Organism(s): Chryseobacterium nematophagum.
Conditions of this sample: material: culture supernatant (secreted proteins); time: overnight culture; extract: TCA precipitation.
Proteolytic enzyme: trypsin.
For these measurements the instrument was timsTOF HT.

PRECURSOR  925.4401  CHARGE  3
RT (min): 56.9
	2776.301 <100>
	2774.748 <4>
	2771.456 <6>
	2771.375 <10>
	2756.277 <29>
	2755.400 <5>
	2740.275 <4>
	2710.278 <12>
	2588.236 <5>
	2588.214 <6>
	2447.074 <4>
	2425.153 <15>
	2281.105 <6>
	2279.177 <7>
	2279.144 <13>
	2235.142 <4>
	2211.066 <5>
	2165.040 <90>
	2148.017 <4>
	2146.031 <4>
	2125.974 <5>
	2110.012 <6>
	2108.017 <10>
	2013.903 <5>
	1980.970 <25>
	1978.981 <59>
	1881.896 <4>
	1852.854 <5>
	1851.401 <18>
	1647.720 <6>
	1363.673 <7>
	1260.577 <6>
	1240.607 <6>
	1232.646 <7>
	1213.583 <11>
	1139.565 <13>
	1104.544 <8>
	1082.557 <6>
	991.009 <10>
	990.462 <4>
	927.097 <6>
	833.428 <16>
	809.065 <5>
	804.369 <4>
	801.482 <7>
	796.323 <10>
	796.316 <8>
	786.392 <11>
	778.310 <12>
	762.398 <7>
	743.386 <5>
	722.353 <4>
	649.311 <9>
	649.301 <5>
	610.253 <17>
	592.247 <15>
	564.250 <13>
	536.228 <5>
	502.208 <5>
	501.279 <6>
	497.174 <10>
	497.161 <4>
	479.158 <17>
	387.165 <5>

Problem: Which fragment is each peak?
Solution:
536.228 → y(4)
649.311 → y(5) +I
762.398 → y(6) +I
833.428 → y(7) +A
1104.544 → y(10) +DGV
1232.646 → y(11) +K
1363.673 → y(12) +M
1881.896 → y(16)
1978.981 → y(17) +P
2108.017 → y(18) +E
2165.040 → y(19) +G
1139.565 → y(20)²⁺ +I
2425.153 → y(21) +M(ox)
2588.214 → y(22) +Y
497.174 → b(4)
610.253 → b(5) +I
796.316 → b(7) +GE
2125.974 → b(19)
2148.017 → y(19)-NH3
479.158 → b(4)-H2O
592.247 → b(5)-H2O
778.310 → b(7)-H2O

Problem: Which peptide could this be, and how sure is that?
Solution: EGYM(ox)IGEPEFEIMKDGVAIINC(cam)SR
Confidence in the match: confident, 99%
Competing matches: -